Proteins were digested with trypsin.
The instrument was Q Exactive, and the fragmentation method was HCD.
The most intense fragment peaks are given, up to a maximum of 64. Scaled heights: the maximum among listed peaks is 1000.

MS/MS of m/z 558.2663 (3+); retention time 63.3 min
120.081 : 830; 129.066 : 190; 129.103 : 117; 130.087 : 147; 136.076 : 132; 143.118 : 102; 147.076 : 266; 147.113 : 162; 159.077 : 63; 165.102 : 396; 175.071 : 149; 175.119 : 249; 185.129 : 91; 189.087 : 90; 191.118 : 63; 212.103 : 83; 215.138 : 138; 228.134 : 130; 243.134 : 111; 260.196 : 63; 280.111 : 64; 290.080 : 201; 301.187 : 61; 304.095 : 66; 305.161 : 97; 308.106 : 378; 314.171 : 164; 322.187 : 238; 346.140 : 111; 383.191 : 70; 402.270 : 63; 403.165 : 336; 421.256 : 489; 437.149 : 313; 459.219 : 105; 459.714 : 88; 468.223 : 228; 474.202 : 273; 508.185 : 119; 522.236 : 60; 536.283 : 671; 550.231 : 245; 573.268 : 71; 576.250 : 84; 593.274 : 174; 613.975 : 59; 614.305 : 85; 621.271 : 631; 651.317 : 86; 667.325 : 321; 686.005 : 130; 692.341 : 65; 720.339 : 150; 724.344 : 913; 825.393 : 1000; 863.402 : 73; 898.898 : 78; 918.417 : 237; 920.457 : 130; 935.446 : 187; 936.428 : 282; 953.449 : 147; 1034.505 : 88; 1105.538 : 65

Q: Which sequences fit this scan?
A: FC[Carbamidomethyl]ELAVQTGMDVFR (99%)

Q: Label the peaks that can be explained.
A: 120.08 (Imm-F), 159.08 (internal-TG), 175.12 (y1), 185.13 (internal-LA), 215.14 (internal-EL-CO), 228.13 (internal-VQ), 243.13 (internal-EL), 280.11 (a2), 290.08 (internal-C[Carbamidomethyl]E), 304.10 (internal-GMD), 305.16 (y2-NH3), 308.11 (b2), 314.17 (internal-ELA), 322.19 (y2), 403.17 (internal-C[Carbamidomethyl]EL), 421.26 (y3), 437.15 (b3), 468.22 (y8-H2O^2), 474.20 (internal-C[Carbamidomethyl]ELA), 522.24 (a4), 536.28 (y4), 550.23 (b4), 593.27 (a5), 621.27 (b5), 667.33 (y5), 692.34 (a6), 720.34 (b6), 724.34 (y6), 825.39 (y7), 935.45 (y8-H2O), 936.43 (y8-NH3), 953.45 (y8), 1034.51 (y9-H2O), 1105.54 (y10-H2O)

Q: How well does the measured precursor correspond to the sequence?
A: The calculated m/z equals 558.2656; accordingly, the error equals +1.3 ppm.

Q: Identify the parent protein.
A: Pyruvate carboxylase (PSYICH_LOCUS11609, A0A9P0CYZ9), residues 668 to 681.

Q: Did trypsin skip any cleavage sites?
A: No missed cleavages.

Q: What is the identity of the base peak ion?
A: m/z 825.393 is assigned as y7, that is, the last 7 residues (TGMDVFR), charge 1+.